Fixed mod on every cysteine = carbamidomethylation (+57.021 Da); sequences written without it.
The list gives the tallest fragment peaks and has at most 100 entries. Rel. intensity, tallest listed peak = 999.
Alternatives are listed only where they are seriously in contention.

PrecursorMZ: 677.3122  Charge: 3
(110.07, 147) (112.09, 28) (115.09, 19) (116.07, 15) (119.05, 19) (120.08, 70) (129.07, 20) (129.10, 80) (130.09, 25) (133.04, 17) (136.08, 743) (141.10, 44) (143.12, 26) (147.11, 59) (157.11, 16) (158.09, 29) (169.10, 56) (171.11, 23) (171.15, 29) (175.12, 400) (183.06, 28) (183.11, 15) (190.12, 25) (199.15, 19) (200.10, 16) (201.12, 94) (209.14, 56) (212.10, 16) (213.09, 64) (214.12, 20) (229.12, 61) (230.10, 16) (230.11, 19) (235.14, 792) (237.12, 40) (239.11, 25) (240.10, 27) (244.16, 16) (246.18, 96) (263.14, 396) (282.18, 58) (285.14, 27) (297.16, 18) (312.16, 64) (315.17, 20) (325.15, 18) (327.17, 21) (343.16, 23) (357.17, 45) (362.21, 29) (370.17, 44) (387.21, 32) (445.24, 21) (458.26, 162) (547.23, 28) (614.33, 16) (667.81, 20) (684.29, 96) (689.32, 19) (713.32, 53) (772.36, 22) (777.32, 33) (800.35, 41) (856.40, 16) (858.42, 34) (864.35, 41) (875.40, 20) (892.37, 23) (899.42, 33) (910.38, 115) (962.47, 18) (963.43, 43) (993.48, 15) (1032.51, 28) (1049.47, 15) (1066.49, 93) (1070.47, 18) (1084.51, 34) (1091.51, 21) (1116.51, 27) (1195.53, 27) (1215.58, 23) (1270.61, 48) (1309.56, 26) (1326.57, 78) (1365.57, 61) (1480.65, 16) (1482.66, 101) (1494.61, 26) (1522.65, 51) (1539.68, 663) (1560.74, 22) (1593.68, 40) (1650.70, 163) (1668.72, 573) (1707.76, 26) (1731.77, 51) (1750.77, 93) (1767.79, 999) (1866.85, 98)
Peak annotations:
immonium H 110.07
immonium R-NH3 112.09
immonium C(cam) 133.04
immonium Y 136.08
y1-H2O 157.11
y1-NH3 158.09
VV-CO internal 171.15
y1 175.12
VV internal 199.15
VE-CO internal 201.12
PD internal 213.09
GGV internal 214.12
VE internal 229.12
a2 235.14
b2 263.14
VEGG internal 343.16
b3 362.21
y3-NH3 370.17
y4 547.23
y5 684.29
y11^2 713.32
y15-H2O^2 875.40
y7-H2O 892.37
y7 910.38
y8-NH3 1049.47
y8 1066.49
y9 1195.53
y10 1326.57
y12 1482.66
y13-NH3 1522.65
y13 1539.68
y14-H2O 1650.70
y14 1668.72
y15-NH3 1750.77
y15 1767.79
y16 1866.85
Ranking:
* YVVEGGVMERPEHCPDR, 0.99
PTMs: only the fixed ones | Theoretical neutral mass: 2028.9146 Da | Precursor error: +0.1 ppm | Share of listed intensity explained: 74% | Bonds covered: 13 of 16 | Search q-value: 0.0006

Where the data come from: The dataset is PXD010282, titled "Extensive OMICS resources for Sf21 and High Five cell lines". Species listed for the study: Spodoptera frugiperda and Trichoplusia ni. Sample details: strain: Sf21; material: cells; extract: tryptic peptides, high pH reversed-phase prefractionated; method: MaxQuant Andromeda peak list, HCD FTMS. Protein digestion was performed with trypsin. Peaks come from MaxQuant's processed lists, in which most multiply charged fragments are given as 1+.